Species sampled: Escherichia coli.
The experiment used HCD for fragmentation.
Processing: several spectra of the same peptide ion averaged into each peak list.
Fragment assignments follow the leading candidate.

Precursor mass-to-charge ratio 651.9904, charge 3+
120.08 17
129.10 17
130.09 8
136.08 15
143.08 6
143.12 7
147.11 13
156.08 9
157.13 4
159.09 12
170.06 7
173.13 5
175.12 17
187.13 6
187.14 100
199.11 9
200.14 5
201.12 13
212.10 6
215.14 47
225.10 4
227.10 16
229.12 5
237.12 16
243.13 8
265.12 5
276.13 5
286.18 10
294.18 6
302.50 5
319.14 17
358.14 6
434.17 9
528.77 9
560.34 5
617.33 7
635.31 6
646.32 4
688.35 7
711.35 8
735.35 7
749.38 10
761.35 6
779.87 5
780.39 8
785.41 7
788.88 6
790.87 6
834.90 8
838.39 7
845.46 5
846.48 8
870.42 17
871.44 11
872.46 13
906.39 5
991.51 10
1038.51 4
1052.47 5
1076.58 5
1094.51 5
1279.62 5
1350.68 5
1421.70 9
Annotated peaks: y2 = 319.14; y3 = 434.17; y5 = 646.32; y6 = 761.35; y9 = 1052.47; y12^2 = 735.35; y14^2 = 834.90; y15^2 = 870.42; b2 = 215.14; b3 = 286.18; y13-NH3^2 = 790.87; a2 = 187.14; internal-AA = 143.08; internal-DI-CO = 201.12; internal-DI = 229.12; internal-QF = 276.13; immonium F = 120.08; immonium Y = 136.08
ID: TLAAQFNRPGHDIVDHY, 99%
PTMs: none; Monoisotopic mass: 1952.9493 Da; Bonds covered: 8 of 16; Protein match: Transketolase 1 (tktA, P27302); Position in protein: 132-148